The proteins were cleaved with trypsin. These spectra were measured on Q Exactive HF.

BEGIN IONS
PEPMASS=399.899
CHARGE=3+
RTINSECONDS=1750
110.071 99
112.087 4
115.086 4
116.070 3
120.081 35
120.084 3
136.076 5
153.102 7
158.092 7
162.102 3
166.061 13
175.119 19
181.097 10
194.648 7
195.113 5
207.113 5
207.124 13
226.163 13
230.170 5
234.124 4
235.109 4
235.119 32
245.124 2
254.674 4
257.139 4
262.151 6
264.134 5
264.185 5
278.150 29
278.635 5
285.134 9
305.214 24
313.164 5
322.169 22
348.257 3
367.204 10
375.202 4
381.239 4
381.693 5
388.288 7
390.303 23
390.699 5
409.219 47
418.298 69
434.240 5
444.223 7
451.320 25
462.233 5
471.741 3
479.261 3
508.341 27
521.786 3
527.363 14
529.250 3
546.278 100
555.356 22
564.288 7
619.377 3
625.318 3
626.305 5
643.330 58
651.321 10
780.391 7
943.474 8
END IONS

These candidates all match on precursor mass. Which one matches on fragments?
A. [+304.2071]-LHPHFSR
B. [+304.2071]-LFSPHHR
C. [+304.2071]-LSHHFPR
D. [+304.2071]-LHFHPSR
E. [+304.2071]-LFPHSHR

Chosen: A ([+304.2071]-LHPHFSR). b and y ions with a match: 10 for A, 4 for B, 4 for C, 8 for D and 4 for E.

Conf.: almost certain
Ion assignments:
y4 546.278
imm. H 110.071
b1 418.298
y5 643.330
y3 409.219
imm. F 120.081
internal HP 235.119
whole tag 305.214
a1 390.303
y5 2+ 322.169
b2 555.356
y1 175.119
a2 527.363
internal HP-CO 207.124
internal HF 285.134
y1-NH3 158.092
y6 780.391
y2 262.151
y6 2+ 390.699
y5-NH3 626.305
internal FS-CO 207.113
y5-H2O 2+ 313.164
y6-H2O 2+ 381.693
internal HF-CO 257.139
imm. R-NH3 112.087
internal FS 235.109
y4-NH3 529.250
y5-H2O 625.318
y2-NH3 245.124